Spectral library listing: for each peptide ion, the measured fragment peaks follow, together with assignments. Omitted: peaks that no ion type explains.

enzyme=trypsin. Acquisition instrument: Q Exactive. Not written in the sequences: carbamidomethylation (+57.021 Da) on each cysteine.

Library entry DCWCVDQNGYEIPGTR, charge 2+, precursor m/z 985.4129
159.092	20	imm. W
175.119	10	y1+
248.069	2	a2+
276.064	25	b2+
319.122	3	int(CW-CO)
333.188	3	y3+
347.117	4	int(CW)
413.215	9	y4-NH3+
430.240	100	y4+
462.144	9	b3+
543.325	12	y5+
622.176	3	b4+
672.367	8	y6+
835.430	3	y7+
892.451	10	y8+
1006.493	4	y9+
1117.526	3	y10-NH3+
1134.552	8	y10+
1232.547	2	y11-NH3+
1249.570	13	y11+
1348.645	7	y12+
1508.677	3	y13+
1509.679	3	y13+ iso1
Assignment confidence: firm, 99%

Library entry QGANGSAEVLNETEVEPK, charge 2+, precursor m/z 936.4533
129.102	12	y1-H2O+
186.088	18	b2+
240.098	14	b3-NH3+
244.166	100	y2+
257.124	11	b3+
355.197	38	y3-H2O+
373.208	12	y3+
411.163	36	b5-NH3+
472.277	14	y4+
601.319	8	y5+
910.428	10	b10-NH3+
945.452	43	y8+
1058.534	53	y9+
1157.601	11	y10+
1286.644	11	y11+
1357.682	9	y12+
1382.616	8	b14-H2O+
1501.738	11	y14+
Assignment confidence: firm, 99%

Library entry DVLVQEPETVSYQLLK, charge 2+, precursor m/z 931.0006
147.113	7	y1+
185.165	19	int(VL-CO)
187.108	34	a2+
213.160	17	int(VL)
215.103	88	b2+
227.103	8	int(EP)
228.135	15	int(VQ)
258.108	16	int(QE)
260.197	7	y2+
328.186	100	b3+
341.218	9	int(LVQ)
357.177	9	int(VQE)
427.255	17	b4+
492.246	7	int(SYQL)
501.340	7	y4+
664.403	7	y5+
684.356	7	b6+
751.435	20	y6+
850.503	7	y7+
951.550	7	y8+
1177.647	75	y10+
1306.691	15	y11+
1417.722	13	y12-NH3+
1434.752	15	y12+
Assignment confidence: firm, 99%

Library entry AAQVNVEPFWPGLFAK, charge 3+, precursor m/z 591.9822
129.102	8	y1-H2O+
143.082	14	b2+
147.113	8	y1+
155.082	15	int(PG)
159.092	100	imm. W
183.113	5	y3++
214.119	14	int(VN)
217.134	19	int(PF-CO)
245.129	14	int(PF)
268.166	17	y5++
271.140	18	b3+
365.219	6	y3+
415.234	4	int(PGLF)
486.271	14	int(PGLFA)
535.324	5	y5+
583.319	8	b6+
632.378	61	y6+
818.455	7	y7+
1062.580	5	y9+
Assignment confidence: firm, 99%